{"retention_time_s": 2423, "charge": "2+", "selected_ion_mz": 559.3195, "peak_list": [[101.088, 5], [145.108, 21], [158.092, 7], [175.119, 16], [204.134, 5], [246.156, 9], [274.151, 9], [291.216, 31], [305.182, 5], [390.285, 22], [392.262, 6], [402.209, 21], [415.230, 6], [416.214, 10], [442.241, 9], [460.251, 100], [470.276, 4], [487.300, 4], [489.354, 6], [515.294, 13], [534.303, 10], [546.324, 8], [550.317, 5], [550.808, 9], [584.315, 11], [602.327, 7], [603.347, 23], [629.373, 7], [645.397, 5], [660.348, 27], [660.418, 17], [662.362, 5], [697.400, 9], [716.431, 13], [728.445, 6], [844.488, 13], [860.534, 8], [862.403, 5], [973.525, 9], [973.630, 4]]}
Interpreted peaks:
mz,ion
145.108,intact tag
158.092,y1-NH3
175.119,y1
246.156,a1
274.151,b1
402.209,b2
487.300,a3
515.294,b3
550.317,p-H2O(2+)
550.808,p-NH3(2+)
584.315,b4-H2O
602.327,b4
603.347,y5
697.400,b5-H2O
716.431,y6
844.488,y7
Leading candidate: (+144.10)-EQLSLLDR
ID confidence: 0.99
Not ruled out: none
Molecular formula: C45[13C]3H84N13[15N]O16
Calculated monoisotopic mass: 1116.6261 Da
Precursor mass error: -1.5 ppm
Bond coverage: 5 of 7
Protein's organism: Homo sapiens
Measured neutral mass: 1116.624 Da

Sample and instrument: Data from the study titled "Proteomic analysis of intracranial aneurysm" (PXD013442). The sample was obtained from Homo sapiens. Sample conditions: material: brain vessel tissue; groups in itraq mix: control and three intracranial aneurysm subgroups (pooled). The protein sample was treated with trypsin for digestion. Acquisition: HCD on LTQ Orbitrap.